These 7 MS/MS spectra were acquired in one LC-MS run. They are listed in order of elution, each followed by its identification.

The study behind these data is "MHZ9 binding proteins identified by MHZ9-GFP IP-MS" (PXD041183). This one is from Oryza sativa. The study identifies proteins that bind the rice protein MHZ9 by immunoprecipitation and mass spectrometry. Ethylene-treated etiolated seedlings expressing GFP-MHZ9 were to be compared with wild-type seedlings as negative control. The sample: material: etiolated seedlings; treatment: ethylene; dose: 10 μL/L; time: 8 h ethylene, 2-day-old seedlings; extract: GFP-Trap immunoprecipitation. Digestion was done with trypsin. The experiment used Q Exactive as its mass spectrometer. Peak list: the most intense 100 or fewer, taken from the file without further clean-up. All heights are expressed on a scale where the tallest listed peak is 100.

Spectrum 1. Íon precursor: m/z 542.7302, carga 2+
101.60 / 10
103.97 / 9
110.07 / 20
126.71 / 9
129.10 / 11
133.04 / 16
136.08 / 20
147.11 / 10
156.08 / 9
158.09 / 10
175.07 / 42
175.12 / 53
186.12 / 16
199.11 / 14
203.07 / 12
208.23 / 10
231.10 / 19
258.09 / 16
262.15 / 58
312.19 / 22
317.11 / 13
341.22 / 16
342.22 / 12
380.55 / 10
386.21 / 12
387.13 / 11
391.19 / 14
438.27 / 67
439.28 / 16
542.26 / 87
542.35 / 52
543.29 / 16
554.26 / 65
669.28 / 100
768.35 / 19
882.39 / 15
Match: DSNVDYESR
Reliability: high
Peak labels: y1 175.12; y2 262.15; y3 391.19; y4 554.26; y5 669.28; y6 768.35; y7 882.39; b2 203.07; b3 317.11; y1-NH3 158.09; a2 175.07; Imm-Y 136.08

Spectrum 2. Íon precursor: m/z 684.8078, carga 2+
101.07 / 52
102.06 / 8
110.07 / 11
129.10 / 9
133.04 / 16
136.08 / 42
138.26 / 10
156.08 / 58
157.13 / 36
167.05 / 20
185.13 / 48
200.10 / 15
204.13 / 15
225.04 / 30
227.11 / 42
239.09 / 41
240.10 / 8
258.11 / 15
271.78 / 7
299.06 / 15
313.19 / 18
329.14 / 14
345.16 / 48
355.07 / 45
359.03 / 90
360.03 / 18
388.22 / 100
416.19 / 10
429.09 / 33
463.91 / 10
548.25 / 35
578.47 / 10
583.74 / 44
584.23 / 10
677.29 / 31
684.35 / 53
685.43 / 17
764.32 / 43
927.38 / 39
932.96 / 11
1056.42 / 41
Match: IAQEYSEC[Carbamidomethyl]PSGK
Reliability: high
Peak labels: y2 204.13; y4 388.22; y5 548.25; y6 677.29; y7 764.32; y8 927.38; y9 1056.42; b2 185.13; b3 313.19; y1-H2O 129.10; y10-H2O++ 583.74; y10-NH3++ 584.23; a2 157.13; internal AQ 200.10; internal QE-H2O 240.10; internal QE 258.11; internal AQE 329.14; Imm-Q 101.07; Imm-E 102.06; Imm-C(cam) 133.04; Imm-Y 136.08

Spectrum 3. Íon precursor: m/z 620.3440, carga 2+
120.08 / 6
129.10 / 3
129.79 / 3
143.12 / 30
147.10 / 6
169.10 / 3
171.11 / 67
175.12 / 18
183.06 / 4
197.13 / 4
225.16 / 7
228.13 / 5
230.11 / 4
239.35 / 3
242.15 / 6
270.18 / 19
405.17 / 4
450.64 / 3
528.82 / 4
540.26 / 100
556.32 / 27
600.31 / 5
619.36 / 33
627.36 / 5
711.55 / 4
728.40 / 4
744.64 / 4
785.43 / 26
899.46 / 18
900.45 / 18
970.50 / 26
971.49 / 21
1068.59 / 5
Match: VAVANGTAPVANR
Reliability: high
Peak labels: y1 175.12; y5 556.32; y6 627.36; y7 728.40; y8 785.43; y9 899.46; y10 970.50; b2 171.11; b3 270.18; a2 143.12; internal AP 169.10; internal PV 197.13; internal GTA 230.11; internal AVA 242.15

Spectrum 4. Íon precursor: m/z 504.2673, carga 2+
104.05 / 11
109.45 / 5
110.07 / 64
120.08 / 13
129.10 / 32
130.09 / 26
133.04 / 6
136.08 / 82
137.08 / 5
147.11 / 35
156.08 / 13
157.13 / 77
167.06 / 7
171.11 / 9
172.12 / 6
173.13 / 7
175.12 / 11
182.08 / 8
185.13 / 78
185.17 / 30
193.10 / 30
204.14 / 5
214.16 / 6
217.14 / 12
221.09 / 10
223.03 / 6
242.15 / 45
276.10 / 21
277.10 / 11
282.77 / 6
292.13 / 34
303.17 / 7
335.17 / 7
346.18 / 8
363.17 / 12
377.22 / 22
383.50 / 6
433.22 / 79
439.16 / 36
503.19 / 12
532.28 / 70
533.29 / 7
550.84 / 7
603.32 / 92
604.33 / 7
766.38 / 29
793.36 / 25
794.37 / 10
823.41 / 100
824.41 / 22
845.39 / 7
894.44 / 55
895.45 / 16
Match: IAGYAVSGGGR
Reliability: high
Peak labels: y1 175.12; y4 346.18; y5 433.22; y6 532.28; y7 603.32; y8 766.38; y9 823.41; y10 894.44; b2 185.13; b3 242.15; a2 157.13; internal AV 171.11; internal GY-CO 193.10; internal GY 221.09; internal AGY 292.13; internal AGYA 363.17; Imm-Y 136.08; Imm-Y iso1 137.08; y6 iso1 533.29; y7 iso1 604.33; y9 iso1 824.41; y10 iso1 895.45

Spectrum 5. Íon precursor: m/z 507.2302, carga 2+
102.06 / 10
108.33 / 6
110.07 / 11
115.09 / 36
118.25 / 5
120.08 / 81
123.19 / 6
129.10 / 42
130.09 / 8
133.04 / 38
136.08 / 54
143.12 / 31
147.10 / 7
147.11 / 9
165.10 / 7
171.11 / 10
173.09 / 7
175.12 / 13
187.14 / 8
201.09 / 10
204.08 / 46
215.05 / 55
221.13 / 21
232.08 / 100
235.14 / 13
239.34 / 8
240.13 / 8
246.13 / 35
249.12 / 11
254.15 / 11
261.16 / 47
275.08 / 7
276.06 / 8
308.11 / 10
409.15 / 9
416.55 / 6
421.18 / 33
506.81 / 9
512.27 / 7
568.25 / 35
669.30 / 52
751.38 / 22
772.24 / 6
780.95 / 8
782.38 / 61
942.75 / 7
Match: AC[Carbamidomethyl]LTFC[Carbamidomethyl]NK
Reliability: high
Peak labels: y1 147.11; y2 261.16; y3 421.18; y4 568.25; y5 669.30; y6 782.38; b2 232.08; y1-H2O 129.10; y1-NH3 130.09; a2 204.08; internal TF-CO 221.13; internal TF 249.12; internal C[Carbamidomethyl]N 275.08; internal FC[Carbamidomethyl] 308.11; internal TFC[Carbamidomethyl] 409.15; Imm-F 120.08; Imm-C(cam) 133.04

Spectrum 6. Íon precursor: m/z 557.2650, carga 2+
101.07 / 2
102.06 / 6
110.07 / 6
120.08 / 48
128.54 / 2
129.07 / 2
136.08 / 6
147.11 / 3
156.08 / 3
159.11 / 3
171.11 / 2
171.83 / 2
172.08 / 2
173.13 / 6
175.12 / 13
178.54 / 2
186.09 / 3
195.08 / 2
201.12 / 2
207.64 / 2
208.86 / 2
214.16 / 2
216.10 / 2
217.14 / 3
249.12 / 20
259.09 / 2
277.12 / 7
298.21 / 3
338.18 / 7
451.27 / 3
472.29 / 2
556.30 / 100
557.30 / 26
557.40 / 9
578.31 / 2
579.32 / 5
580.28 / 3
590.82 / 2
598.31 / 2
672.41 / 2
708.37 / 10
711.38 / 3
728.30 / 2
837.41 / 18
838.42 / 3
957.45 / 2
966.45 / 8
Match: FEEEQIYR
Reliability: high
Peak labels: y1 175.12; y2 338.18; y3 451.27; y4 579.32; y5 708.37; y6 837.41; y7 966.45; b2 277.12; a2 249.12; internal EE 259.09; Imm-Q 101.07; Imm-E 102.06; Imm-F 120.08; Imm-Y 136.08; y6 iso1 838.42

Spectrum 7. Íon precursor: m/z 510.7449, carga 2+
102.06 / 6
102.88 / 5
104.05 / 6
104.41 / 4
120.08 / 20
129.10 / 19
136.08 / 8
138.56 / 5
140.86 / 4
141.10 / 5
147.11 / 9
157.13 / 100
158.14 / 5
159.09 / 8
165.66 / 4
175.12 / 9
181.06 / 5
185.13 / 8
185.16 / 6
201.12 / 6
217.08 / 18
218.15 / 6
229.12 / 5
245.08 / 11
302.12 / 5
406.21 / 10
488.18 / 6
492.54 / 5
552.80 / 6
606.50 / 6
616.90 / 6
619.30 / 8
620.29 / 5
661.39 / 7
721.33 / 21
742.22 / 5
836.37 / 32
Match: AIDWEGMAK
Reliability: high
Peak labels: y1 147.11; y2 218.15; y4 406.21; y6 721.33; y7 836.37; b2 185.13; y1-H2O 129.10; y2-NH3 201.12; a2 157.13; internal ID 229.12; internal DWEG 488.18; Imm-E 102.06; Imm-M 104.05; Imm-W 159.09; a2 iso1 158.14